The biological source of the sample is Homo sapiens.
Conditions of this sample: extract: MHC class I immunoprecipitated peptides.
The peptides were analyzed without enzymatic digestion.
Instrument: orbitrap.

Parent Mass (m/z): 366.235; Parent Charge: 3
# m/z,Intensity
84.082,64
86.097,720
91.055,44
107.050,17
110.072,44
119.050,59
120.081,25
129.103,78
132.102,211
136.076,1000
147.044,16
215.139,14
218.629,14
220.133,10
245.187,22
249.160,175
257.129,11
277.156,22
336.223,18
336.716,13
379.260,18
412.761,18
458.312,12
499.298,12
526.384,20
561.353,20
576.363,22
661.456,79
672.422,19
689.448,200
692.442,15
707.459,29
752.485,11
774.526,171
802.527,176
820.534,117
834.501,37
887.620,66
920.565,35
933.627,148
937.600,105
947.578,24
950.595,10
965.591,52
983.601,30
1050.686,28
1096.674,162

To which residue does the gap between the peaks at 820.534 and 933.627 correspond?
The two peaks differ by 113.093; this matches leucine or isoleucine (L/I), residue mass 113.084.

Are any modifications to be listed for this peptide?
None to report.

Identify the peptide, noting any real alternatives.
YLKRKYLL - fairly confident, 95% or IYRKKYIL - doubtful, 5%

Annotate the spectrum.
mz,ion
84.082,immonium K-17
86.097,immonium L/I
132.102,y1
136.076,immonium Y
245.187,y2
249.160,a2
277.156,b2
336.223,b5-18(2+)
336.716,b5-17(2+)
526.384,internal-LKRK
561.353,b4
576.363,internal-KRKY
661.456,a5
672.422,b5-17
689.448,b5
692.442,y5
820.534,y6
834.501,b6-18
933.627,y7
937.600,a7
947.578,b7-18
965.591,b7

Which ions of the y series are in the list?
y1, y2, y5, y6 and y7.